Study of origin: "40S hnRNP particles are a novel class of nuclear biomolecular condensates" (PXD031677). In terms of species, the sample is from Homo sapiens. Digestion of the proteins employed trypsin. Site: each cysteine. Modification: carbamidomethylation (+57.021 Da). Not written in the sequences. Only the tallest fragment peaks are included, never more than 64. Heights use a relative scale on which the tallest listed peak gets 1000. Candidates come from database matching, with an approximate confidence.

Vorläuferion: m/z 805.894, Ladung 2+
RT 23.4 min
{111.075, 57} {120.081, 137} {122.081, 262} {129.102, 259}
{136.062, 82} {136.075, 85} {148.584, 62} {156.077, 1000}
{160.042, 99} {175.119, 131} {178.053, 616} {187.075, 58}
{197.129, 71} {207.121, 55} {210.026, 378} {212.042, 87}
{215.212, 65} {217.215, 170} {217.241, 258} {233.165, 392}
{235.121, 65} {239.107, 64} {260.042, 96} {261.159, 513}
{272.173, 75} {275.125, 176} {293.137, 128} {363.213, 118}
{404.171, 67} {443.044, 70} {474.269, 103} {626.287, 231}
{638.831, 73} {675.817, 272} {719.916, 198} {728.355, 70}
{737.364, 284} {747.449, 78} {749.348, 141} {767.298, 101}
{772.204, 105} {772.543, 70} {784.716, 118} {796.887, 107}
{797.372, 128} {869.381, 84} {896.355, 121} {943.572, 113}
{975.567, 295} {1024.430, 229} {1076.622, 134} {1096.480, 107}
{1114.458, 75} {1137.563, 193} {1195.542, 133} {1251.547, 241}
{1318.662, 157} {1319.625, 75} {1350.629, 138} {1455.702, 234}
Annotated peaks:
120.081: immonium F
156.077: y1
233.165: a2
261.159: b2
275.125: y2-H2O
293.137: y2
404.171: y3-H2O
474.269: b5
626.287: y11²⁺
675.817: y12²⁺
728.355: b13²⁺
749.348: y13²⁺
767.298: y6
796.887: precursor-H2O²⁺
797.372: precursor-NH3²⁺
896.355: y7
1024.430: y8
1251.547: y11
1318.662: b12
1350.629: y12
1455.702: b13
Peptide: IFVGGIKEDTEEHH (prob. 50%); else LFVGGIKEDTEEHH (prob. 50%)
The sequence fits with Ile and with Leu.
Observed mass: 1609.773 Da